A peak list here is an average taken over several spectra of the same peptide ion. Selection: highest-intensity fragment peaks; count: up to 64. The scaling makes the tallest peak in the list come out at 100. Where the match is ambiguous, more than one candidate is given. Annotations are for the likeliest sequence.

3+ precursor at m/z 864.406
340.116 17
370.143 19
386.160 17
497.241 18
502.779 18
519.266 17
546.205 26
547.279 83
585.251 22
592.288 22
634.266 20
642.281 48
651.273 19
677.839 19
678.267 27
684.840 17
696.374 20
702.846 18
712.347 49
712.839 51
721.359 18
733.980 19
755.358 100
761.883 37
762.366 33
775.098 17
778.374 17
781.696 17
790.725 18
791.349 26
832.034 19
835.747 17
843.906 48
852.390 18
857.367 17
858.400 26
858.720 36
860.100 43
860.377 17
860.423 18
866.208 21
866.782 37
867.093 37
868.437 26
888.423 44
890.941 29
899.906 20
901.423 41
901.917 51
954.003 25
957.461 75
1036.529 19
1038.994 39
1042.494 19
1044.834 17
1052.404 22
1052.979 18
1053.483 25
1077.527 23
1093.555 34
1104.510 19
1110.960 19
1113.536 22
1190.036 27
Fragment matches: y7 = 755.358, y11(2+) = 547.279, y18(2+) = 957.461, y14(2+) iso1 = 712.839, y14(2+) = 712.347, y6 = 642.281, y19(2+) = 1038.994, y15(2+) = 761.883, parent-NH3(3+) = 858.720, y11 = 1093.555, b6 = 678.267, parent-H2O(3+) = 858.400, b7 = 791.349, y8 = 868.437, y5 = 585.251, b9-NH3 = 1052.404, y10 = 1036.529, b4 = 386.160
Shortlist:
* VDGNEYIDYVGSWGPAIIGHADDK [0.99]
Modifications: none; Elemental formula: C116H167N29O39; Calculated monoisotopic mass: 2590.1976 Da; Share of listed intensity explained: 41%; Backbone bonds with an ion: 12 of 23; Order taken from the database: V1-N4, D8-Y9, G11-W13, P15-A16, H20-K24

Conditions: The sample was prepared from Zea mays. The method of fragmentation was CID.